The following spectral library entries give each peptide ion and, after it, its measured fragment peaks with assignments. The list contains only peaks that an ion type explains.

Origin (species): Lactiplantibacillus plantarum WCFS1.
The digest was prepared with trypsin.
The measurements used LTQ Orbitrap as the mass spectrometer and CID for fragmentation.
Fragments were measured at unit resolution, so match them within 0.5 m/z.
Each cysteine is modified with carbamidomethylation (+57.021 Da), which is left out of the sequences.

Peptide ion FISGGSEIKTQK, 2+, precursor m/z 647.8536
517.9 100 "y10++" / 1034.5 80 "y10" /
638.9 41 "parent-H2O++" / 508.9 17 "y10-H2O++" /
947.4 16 "y9" / 233.1 15 "a2" /
617.3 13 "y5" / 376.2 13 "y3" /
574.5 10 "y11++" / 474.5 9 "y9++" /
1016.4 8 "y10-H2O" / 833.4 8 "y7" /
1148.6 8 "b11" / 1035.5 8 "y10 isotope" /
504.2 7 "y4" / 445.8 5 "y8++" /
890.5 5 "y8" / 660.2 5 "b7-H2O" /
348.0 3 "b3" / 919.5 3 "b9" /
746.5 3 "y6" / 678.3 3 "b7" /
791.3 3 "b8" / 1020.6 3 "b10"
Certainty: very high

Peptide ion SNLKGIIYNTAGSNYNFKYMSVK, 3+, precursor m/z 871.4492
1085.9 100 "y19++" / 944.2 18 "y16++" /
1000.4 13 "y17++" / 853.8 13 "y15-NH3++ or y15-H2O++" /
766.7 12 "y20+++" / 1437.5 12 "y12" /
726.5 9 "b7" / 1179.5 9 "y9" /
1016.5 9 "y8" / 1057.1 8 "y18++" /
862.7 7 "y15++" / 613.3 4 "b6" /
464.3 4 "y4" / 1075.2 3 "b19++" /
719.4 3 "y12++"
Certainty: very high

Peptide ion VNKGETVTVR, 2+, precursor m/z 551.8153
543.2 100 "parent-H2O++" / 761.5 78 "y7" /
445.3 30 "y8++" / 575.2 24 "y5" /
502.3 19 "y9++" / 474.4 13 "y4" /
704.4 13 "y6" / 375.3 13 "y3" /
889.5 8 "y8" / 928.6 4 "b9" /
324.2 3 "b3-H2O" / 528.3 3 "b5" /
196.1 2 "b2-H2O" / 214.2 2 "b2" /
457.2 2 "y4-NH3"
Certainty: very high

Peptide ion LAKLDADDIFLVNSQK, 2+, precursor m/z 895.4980
1314.6 100 "b12" / 803.4 78 "y14++" /
1364.6 73 "y12" / 948.3 56 "y8" /
1249.6 56 "y11" / 835.3 54 "y7" /
1477.7 47 "y13" / 476.3 42 "y4" /
1063.7 41 "y9" / 1215.5 40 "b11" /
688.4 39 "y6" / 886.5 33 "parent-H2O++" /
955.5 31 "b9" / 541.4 29 "b5" /
842.3 29 "b8" / 575.5 27 "y5" /
727.4 24 "b7" / 1102.7 24 "b10" /
426.2 22 "b4" / 1178.4 21 "y10" /
558.3 19 "y5-NH3" / 1045.5 16 "y9-H2O" /
362.2 15 "y3" / 612.5 12 "b6" /
709.2 10 "b7-H2O" / 1365.6 10 "y12 isotope"
Certainty: very high